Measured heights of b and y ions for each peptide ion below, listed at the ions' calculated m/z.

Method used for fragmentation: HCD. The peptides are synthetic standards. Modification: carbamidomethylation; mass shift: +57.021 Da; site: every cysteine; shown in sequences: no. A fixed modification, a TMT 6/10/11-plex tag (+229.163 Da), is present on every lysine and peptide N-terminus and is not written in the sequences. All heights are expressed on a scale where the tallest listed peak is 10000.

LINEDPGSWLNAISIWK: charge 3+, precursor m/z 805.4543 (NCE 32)
(343.254, 500) b1 | (376.276, 4700) y1 | (456.338, 700) b2 | (562.355, 10000) y2 | (675.439, 2200) y3 |
(699.424, 600) b4 | (762.471, 9102) y4 | (814.451, 8198) b5 | (875.555, 2900) y5 | (946.592, 700) y6 |
(968.525, 1801) b7 | (1055.557, 2800) b8 | (1060.635, 1899) y7 | (1173.719, 500) y8 | (1241.636, 1600) b9 |
(1354.720, 800) b10

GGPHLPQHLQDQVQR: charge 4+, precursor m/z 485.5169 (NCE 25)
(175.119, 400) y1 | (289.666, 8501) b4++ | (303.178, 400) y2 | (344.213, 1100) b2 | (346.208, 2800) b5++ |
(351.865, 800) b8+++ | (387.199, 200) y6++ | (389.559, 500) b9+++ | (402.246, 500) y3 | (416.886, 400) y10+++ |
(432.245, 900) b10+++ | (441.266, 1300) b3 | (443.741, 500) y7++ | (454.581, 200) y11+++ | (458.764, 1100) b7++ |
(470.588, 900) b11+++ | (512.270, 1300) y8++ | (527.293, 2400) b8++ | (530.305, 1100) y4 | (576.299, 300) y9++ |
(578.325, 2100) b4 | (583.835, 500) b9++ | (624.826, 10000) y10++ | (645.331, 1801) y5 | (681.368, 2300) y11++ |
(691.409, 700) b5 | (705.378, 100) b11++ | (749.897, 200) y12++ | (769.407, 200) b12++ | (773.390, 2000) y6 |
(886.474, 600) y7 | (916.520, 200) b7 | (1023.533, 500) y8

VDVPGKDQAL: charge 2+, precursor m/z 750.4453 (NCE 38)
(329.239, 1801) b1 | (444.266, 10000) b2 | (479.282, 300) y7++ | (527.837, 500) b6++ | (543.334, 2800) b3 |
(585.350, 4099) b7++ | (640.387, 200) b4 | (649.379, 1200) b8++ | (684.898, 800) b9++ | (697.408, 100) b5 |
(860.504, 300) y6 | (957.557, 3000) y7 | (1056.625, 1000) y8 | (1171.652, 600) y9

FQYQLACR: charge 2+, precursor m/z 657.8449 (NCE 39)
(175.119, 10000) y1 | (335.150, 1200) y2 | (377.239, 3799) b1 | (406.187, 1300) y3 | (505.297, 7598) b2 |
(519.271, 1600) y4 | (647.329, 1400) y5 | (668.361, 4099) b3 | (796.419, 8301) b4 | (810.393, 2600) y6 |
(909.503, 3799) b5 | (938.451, 3601) y7 | (980.540, 2500) b6

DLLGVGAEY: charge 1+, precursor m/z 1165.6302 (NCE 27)
(345.197, 1700) b1 | (458.281, 3101) b2 | (571.365, 7798) b3 | (595.272, 200) y6 | (628.387, 5601) b4 |
(708.356, 400) y7 | (727.455, 10000) b5 | (784.477, 3501) b6 | (821.440, 300) y8 | (855.514, 4600) b7 |
(984.556, 6099) b8